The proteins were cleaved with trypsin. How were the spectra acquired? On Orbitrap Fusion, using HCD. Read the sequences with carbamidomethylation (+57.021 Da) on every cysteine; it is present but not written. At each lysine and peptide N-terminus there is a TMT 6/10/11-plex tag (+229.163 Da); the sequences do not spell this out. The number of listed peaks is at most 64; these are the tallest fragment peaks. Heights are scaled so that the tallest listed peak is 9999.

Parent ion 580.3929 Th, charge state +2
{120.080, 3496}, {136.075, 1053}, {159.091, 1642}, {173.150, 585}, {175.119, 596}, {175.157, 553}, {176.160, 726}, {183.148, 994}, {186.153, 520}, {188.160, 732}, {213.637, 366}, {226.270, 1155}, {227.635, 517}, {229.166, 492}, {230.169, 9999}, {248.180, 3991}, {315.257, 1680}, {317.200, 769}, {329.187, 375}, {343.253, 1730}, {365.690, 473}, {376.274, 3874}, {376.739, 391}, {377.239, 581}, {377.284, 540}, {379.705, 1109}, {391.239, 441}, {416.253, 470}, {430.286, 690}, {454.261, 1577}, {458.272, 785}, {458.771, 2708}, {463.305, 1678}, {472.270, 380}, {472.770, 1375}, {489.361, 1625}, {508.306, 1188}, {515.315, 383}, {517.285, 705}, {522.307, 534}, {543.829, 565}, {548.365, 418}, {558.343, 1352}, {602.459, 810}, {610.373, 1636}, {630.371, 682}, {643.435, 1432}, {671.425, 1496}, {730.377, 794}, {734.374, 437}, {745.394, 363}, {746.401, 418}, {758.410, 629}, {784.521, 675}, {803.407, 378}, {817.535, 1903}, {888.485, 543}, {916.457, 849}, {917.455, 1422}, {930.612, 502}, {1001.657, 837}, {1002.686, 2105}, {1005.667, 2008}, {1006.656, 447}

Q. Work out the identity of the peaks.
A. 376.274 y1 +K, 489.361 y2 +I, 817.535 y6, 343.253 b1 +L, 430.286 b2 +S, 558.343 b4 +GA, 671.425 b5 +L, 784.521 b6 +I, 315.257 a1, 643.435 a5, 230.169 tag ion

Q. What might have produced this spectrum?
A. LSGALIK, fairly high, 90%

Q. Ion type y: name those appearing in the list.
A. y1, y2 and y6.